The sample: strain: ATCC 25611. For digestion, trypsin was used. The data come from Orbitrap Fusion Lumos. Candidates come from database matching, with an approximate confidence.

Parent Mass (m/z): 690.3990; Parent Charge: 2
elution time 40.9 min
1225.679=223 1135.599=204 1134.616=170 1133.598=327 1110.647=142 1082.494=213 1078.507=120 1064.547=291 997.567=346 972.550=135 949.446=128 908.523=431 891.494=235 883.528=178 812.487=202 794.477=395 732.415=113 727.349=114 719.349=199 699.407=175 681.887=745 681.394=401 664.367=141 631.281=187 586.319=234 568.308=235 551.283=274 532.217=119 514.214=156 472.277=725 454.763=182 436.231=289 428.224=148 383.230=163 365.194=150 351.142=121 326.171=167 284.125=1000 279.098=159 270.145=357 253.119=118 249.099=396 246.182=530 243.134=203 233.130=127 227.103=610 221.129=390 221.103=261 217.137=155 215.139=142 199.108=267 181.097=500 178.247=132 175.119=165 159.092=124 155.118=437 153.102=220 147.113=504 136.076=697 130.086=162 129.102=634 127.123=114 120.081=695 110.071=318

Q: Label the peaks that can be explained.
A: y1 147.113, y2 246.182, y4 472.277, y5 586.319, y6 699.407, y7 812.487, y8 883.528, y9 997.567, y10 1110.647, y11 1225.679, b1 155.118, b2 270.145, b3 383.230, b5 568.308, b6 681.394, b7 794.477, b8 908.523, b8++ 454.763, b10 1134.616, y1-H2O 129.102, y1-NH3 130.086, b2-NH3 253.119, b5-NH3 551.283, b6-NH3 664.367, b8-NH3 891.494, a1 127.123, p-NH3++ 681.887, int. PE-CO 199.108, int. PE 227.103, int. PEV 326.171

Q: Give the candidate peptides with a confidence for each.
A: {"[Delta:H(2)C(2)]-KDINALLNPEVK": "90%"}

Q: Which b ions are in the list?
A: b1, b2, b3, b5, b6, b7, b8 and b10.

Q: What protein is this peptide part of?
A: Peptidase (CLI71_03815, A0A2A6EGU5), residues 852 to 863; it is shared, with other genes numbering 13.

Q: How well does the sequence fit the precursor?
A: The theoretical value, m/z 690.3983, yields a relative error of +1.0 ppm.

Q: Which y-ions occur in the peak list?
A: y1, y2, y4, y5, y6, y7, y8, y9, y10 and y11.